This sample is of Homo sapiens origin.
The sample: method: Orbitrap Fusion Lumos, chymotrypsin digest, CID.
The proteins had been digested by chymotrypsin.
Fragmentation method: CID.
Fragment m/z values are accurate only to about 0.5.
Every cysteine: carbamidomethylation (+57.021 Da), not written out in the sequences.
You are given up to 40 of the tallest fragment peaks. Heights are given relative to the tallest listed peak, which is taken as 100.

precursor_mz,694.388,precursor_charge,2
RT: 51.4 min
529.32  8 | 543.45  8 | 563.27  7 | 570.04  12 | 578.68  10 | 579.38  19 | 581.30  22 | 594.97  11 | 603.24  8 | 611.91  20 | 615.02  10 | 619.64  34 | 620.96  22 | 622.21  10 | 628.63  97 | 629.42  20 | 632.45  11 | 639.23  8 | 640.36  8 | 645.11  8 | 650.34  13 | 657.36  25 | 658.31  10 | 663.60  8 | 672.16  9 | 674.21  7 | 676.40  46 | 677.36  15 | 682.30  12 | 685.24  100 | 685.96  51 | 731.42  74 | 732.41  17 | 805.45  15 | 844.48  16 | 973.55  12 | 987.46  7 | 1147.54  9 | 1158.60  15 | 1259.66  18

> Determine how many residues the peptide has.
Residue count: 12.

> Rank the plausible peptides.
1) KTGQEIPVNVRF | secure

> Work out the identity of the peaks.
precursor-H2O++ 685.24
y6 731.42
b6 657.36
b11++ 611.91
y11 1259.66
y6 M+1 732.41
y7 844.48
y10 1158.60
y8 973.55
b6 M+1 658.31

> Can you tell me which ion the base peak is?
m/z 685.24 is precursor-H2O++: the whole peptide after loss of water.

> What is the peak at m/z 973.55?
The ion at m/z 973.55 is y8, corresponding to the last 8 residues (EIPVNVRF), charge 1+.

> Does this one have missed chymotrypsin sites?
The peptide contains none.